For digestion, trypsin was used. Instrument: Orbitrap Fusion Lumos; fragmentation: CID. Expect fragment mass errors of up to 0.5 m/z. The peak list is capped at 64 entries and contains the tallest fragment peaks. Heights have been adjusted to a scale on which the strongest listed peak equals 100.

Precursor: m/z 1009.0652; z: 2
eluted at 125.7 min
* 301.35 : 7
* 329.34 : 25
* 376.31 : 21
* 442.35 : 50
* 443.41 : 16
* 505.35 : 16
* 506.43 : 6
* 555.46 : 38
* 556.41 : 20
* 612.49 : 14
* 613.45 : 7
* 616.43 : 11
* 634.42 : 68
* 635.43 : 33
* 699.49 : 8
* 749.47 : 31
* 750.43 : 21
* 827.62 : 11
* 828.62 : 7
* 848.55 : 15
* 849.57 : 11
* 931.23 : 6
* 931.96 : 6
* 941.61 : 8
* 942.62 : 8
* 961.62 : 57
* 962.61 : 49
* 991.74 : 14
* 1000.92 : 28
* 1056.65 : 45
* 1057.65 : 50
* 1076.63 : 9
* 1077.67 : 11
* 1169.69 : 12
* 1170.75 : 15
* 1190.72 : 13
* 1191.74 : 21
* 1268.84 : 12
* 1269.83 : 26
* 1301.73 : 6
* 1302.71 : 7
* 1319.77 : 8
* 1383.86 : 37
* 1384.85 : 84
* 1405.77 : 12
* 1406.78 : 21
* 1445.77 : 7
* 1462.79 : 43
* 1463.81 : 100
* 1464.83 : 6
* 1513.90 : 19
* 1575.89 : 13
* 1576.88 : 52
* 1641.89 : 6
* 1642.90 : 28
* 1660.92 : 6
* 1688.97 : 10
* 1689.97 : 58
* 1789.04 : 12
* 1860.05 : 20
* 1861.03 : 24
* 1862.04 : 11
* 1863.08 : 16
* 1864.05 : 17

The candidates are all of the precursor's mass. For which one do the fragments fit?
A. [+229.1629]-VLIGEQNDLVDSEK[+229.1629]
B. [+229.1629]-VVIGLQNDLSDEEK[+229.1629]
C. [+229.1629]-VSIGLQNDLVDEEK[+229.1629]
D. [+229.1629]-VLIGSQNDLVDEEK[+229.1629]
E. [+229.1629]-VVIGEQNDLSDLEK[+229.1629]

[+229.1629]-VLIGSQNDLVDEEK[+229.1629], choice D. Count the b and y ions that match: 11 for A, 9 for B, 18 for C, 24 for D and 5 for E.

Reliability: 99%
Fragment matches:
y1	376.31
y2	505.35
y3	634.42
y4	749.47
y5	848.55
y6	961.62
y7	1076.63
y8	1190.72
y10	1405.77
y11	1462.79
y12	1575.89
y13	1688.97
b1	329.34
b2	442.35
b3	555.46
b4	612.49
b5	699.49
b6	827.62
b7	941.61
b8	1056.65
b9	1169.69
b10	1268.84
b11	1383.86
b13	1641.89
y3-H2O	616.43
y9-NH3	1301.73
y11-NH3	1445.77
a1	301.35
precursor-NH3++	1000.92
b2 isotope	443.41
y2 isotope	506.43
b4 isotope	613.45
y3 isotope	635.43
b6 isotope	828.62